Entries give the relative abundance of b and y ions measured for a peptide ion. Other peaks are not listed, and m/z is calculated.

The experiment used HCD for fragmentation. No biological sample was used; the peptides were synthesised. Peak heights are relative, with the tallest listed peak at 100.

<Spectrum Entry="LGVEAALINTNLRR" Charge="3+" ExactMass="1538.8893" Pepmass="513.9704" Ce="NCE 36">
<ions>
  <peak mass="171.113" intensity="18" annotation="b2"/>
  <peak mass="175.119" intensity="28" annotation="y1"/>
  <peak mass="270.181" intensity="6" annotation="b3"/>
  <peak mass="330.201" intensity="1" annotation="y5^2+"/>
  <peak mass="331.220" intensity="1" annotation="y2"/>
  <peak mass="387.222" intensity="6" annotation="y6^2+"/>
  <peak mass="399.224" intensity="2" annotation="b4"/>
  <peak mass="443.764" intensity="15" annotation="y7^2+"/>
  <peak mass="500.307" intensity="18" annotation="y8^2+"/>
  <peak mass="535.825" intensity="37" annotation="y9^2+"/>
  <peak mass="558.347" intensity="2" annotation="y4"/>
  <peak mass="571.344" intensity="89" annotation="y10^2+"/>
  <peak mass="635.865" intensity="91" annotation="y11^2+"/>
  <peak mass="654.382" intensity="1" annotation="b7"/>
  <peak mass="659.395" intensity="4" annotation="y5"/>
  <peak mass="685.399" intensity="24" annotation="y12^2+"/>
  <peak mass="713.910" intensity="100" annotation="y13^2+"/>
  <peak mass="773.438" intensity="10" annotation="y6"/>
  <peak mass="886.522" intensity="7" annotation="y7"/>
  <peak mass="999.606" intensity="3" annotation="y8"/>
  <peak mass="1070.643" intensity="2" annotation="y9"/>
  <peak mass="1096.600" intensity="3" annotation="b11"/>
  <peak mass="1270.723" intensity="3" annotation="y11"/>
</ions>
</Spectrum>

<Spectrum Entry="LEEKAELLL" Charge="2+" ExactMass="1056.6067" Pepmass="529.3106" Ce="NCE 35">
<ions>
  <peak mass="132.102" intensity="58" annotation="y1"/>
  <peak mass="243.134" intensity="35" annotation="b2"/>
  <peak mass="245.186" intensity="27" annotation="y2"/>
  <peak mass="350.679" intensity="2" annotation="b6^2+"/>
  <peak mass="372.177" intensity="8" annotation="b3"/>
  <peak mass="407.221" intensity="7" annotation="b7^2+"/>
  <peak mass="500.271" intensity="11" annotation="b4"/>
  <peak mass="571.309" intensity="32" annotation="b5"/>
  <peak mass="686.445" intensity="4" annotation="y6"/>
  <peak mass="700.351" intensity="52" annotation="b6"/>
  <peak mass="813.435" intensity="100" annotation="b7"/>
  <peak mass="815.487" intensity="12" annotation="y7"/>
  <peak mass="926.519" intensity="16" annotation="b8"/>
  <peak mass="944.530" intensity="7" annotation="y8"/>
</ions>
</Spectrum>

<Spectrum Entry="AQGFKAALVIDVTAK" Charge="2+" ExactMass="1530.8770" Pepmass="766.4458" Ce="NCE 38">
<ions>
  <peak mass="147.113" intensity="100" annotation="y1"/>
  <peak mass="200.103" intensity="75" annotation="b2"/>
  <peak mass="218.150" intensity="46" annotation="y2"/>
  <peak mass="257.124" intensity="81" annotation="b3"/>
  <peak mass="319.198" intensity="71" annotation="y3"/>
  <peak mass="404.193" intensity="7" annotation="b4"/>
  <peak mass="418.266" intensity="34" annotation="y4"/>
  <peak mass="533.293" intensity="25" annotation="y5"/>
  <peak mass="603.325" intensity="17" annotation="b6"/>
  <peak mass="646.377" intensity="26" annotation="y6"/>
  <peak mass="674.362" intensity="19" annotation="b7"/>
  <peak mass="745.445" intensity="9" annotation="y7"/>
  <peak mass="787.446" intensity="38" annotation="b8"/>
  <peak mass="858.529" intensity="23" annotation="y8"/>
  <peak mass="886.515" intensity="39" annotation="b9"/>
  <peak mass="929.567" intensity="10" annotation="y9"/>
  <peak mass="1000.604" intensity="29" annotation="y10"/>
  <peak mass="1114.625" intensity="19" annotation="b11"/>
  <peak mass="1128.699" intensity="6" annotation="y11"/>
</ions>
</Spectrum>